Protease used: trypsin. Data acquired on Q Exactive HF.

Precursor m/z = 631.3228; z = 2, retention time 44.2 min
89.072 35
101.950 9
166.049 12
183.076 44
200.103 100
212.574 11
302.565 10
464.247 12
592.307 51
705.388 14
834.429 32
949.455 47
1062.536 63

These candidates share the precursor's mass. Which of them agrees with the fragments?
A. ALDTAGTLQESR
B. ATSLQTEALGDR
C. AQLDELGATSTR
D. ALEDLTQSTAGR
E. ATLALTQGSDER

Option: C; peptide: AQLDELGATSTR.

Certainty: confident
Marked peaks: b2-NH3 (183.076) | b2 (200.103) | y4 (464.247) | y6 (592.307) | y7 (705.388) | y8 (834.429) | y9 (949.455) | y10 (1062.536)